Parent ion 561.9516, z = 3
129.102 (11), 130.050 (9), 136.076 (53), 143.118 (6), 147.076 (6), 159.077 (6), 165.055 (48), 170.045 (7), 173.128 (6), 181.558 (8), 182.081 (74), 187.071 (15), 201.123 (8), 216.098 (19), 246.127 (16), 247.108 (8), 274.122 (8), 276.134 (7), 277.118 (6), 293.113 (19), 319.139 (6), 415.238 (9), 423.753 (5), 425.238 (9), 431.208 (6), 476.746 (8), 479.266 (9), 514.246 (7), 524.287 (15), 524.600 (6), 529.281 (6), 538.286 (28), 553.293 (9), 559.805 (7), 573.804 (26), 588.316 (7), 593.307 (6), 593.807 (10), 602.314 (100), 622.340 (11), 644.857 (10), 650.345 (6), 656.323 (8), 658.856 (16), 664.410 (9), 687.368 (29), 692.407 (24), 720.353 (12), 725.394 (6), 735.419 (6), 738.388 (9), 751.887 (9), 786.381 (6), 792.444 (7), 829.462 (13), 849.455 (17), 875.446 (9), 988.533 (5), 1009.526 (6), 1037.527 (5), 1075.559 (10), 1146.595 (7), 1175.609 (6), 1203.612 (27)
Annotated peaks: y1 +Y (182.081), b2 +TN (216.098), b5 +LHR (622.340), b6 +L (735.419), b7 +G (792.444), b8 +G (849.455), b8 2+ (425.238), b10 +PE (1075.559), b10 2+ (538.286), b11 +A (1146.595), b11 2+ (573.804), b12 +G (1203.612), b12 2+ (602.314), b13 2+ +L (658.856), b14 2+ +G (687.368), b15 2+ +E (751.887), y2-H2O (293.113), b10-H2O 2+ (529.281), b12-H2O 2+ (593.307), b12-NH3 2+ (593.807), b13-NH3 2+ (650.345), GE-CO internal (159.077), GE internal (187.071), Imm-Y (136.076)
Best hit: TNLHRLGGPEAGLGEY (prob. 99%)
Chemical formula: C73H114N22O24; Monoisotopic mass: 1682.8376 Da; Protein: Ferritin light chain (FTL, P02792); Residues: 150-165; Observed mass: 1682.833 Da; Residues whose order the peaks leave open: T1-N2, L3-R5, P9-E10

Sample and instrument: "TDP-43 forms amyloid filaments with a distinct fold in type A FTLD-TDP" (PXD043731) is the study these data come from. Taxonomy: Homo sapiens. The proteins underwent chymotrypsin digestion. Instrument: Orbitrap Eclipse (fragmentation by HCD).